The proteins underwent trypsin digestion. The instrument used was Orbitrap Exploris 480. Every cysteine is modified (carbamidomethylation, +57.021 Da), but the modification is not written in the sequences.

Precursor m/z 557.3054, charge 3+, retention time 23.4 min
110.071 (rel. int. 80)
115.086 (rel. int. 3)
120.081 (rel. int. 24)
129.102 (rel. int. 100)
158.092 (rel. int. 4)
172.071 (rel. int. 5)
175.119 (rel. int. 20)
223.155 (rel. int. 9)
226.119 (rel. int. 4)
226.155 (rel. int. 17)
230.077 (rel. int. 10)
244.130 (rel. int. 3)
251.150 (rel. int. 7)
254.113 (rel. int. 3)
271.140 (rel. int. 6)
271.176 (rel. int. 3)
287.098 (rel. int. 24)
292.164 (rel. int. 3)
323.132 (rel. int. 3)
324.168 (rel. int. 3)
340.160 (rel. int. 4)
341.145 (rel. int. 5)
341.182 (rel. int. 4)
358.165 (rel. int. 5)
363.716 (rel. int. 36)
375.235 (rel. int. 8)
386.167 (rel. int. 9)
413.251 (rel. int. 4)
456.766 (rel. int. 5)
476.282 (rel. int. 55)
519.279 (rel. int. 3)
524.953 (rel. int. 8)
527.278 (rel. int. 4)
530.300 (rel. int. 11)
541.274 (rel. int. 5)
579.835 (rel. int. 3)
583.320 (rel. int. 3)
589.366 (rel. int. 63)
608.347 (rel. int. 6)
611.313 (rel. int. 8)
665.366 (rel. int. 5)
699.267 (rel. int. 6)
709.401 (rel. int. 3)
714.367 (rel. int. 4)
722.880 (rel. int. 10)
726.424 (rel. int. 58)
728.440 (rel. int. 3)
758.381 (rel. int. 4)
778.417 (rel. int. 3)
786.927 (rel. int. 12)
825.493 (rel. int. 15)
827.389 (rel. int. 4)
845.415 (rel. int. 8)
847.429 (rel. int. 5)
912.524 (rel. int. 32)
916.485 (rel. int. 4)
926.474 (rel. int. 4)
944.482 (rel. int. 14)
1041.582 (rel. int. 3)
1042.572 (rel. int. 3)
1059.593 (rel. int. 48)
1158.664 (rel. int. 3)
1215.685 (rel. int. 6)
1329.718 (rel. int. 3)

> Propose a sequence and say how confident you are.
PKDNGVFSVHITSLR
Match confidence: 99%
Runners-up: n/a

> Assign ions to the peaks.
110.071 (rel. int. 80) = imm H
115.086 (rel. int. 3) = unknown
120.081 (rel. int. 24) = imm F
129.102 (rel. int. 100) = unknown
158.092 (rel. int. 4) = y1-NH3
172.071 (rel. int. 5) = NG internal
175.119 (rel. int. 20) = y1
223.155 (rel. int. 9) = HI-CO internal
226.119 (rel. int. 4) = unknown
226.155 (rel. int. 17) = b2
230.077 (rel. int. 10) = DN internal
244.130 (rel. int. 3) = KD internal
251.150 (rel. int. 7) = HI internal
254.113 (rel. int. 3) = unknown
271.140 (rel. int. 6) = NGV internal
271.176 (rel. int. 3) = y2-NH3
287.098 (rel. int. 24) = DNG internal
292.164 (rel. int. 3) = unknown
323.132 (rel. int. 3) = unknown
324.168 (rel. int. 3) = SVH internal
340.160 (rel. int. 4) = unknown
341.145 (rel. int. 5) = unknown
341.182 (rel. int. 4) = b3
358.165 (rel. int. 5) = unknown
363.716 (rel. int. 36) = y6 2+
375.235 (rel. int. 8) = y3
386.167 (rel. int. 9) = DNGV internal
413.251 (rel. int. 4) = y7 2+
456.766 (rel. int. 5) = y8 2+
476.282 (rel. int. 55) = y4
519.279 (rel. int. 3) = unknown
524.953 (rel. int. 8) = y14 3+
527.278 (rel. int. 4) = unknown
530.300 (rel. int. 11) = y9 2+
541.274 (rel. int. 5) = b10 2+
579.835 (rel. int. 3) = y10 2+
583.320 (rel. int. 3) = a6
589.366 (rel. int. 63) = y5
608.347 (rel. int. 6) = y11 2+
611.313 (rel. int. 8) = b6
665.366 (rel. int. 5) = y12 2+
699.267 (rel. int. 6) = unknown
709.401 (rel. int. 3) = y6-NH3
714.367 (rel. int. 4) = y13-NH3 2+
722.880 (rel. int. 10) = y13 2+
726.424 (rel. int. 58) = y6
728.440 (rel. int. 3) = unknown
758.381 (rel. int. 4) = b7
778.417 (rel. int. 3) = y14-NH3 2+
786.927 (rel. int. 12) = y14 2+
825.493 (rel. int. 15) = y7
827.389 (rel. int. 4) = unknown
845.415 (rel. int. 8) = b8
847.429 (rel. int. 5) = unknown
912.524 (rel. int. 32) = y8
916.485 (rel. int. 4) = a9
926.474 (rel. int. 4) = b9-H2O
944.482 (rel. int. 14) = b9
1041.582 (rel. int. 3) = y9-H2O
1042.572 (rel. int. 3) = y9-NH3
1059.593 (rel. int. 48) = y9
1158.664 (rel. int. 3) = y10
1215.685 (rel. int. 6) = y11
1329.718 (rel. int. 3) = y12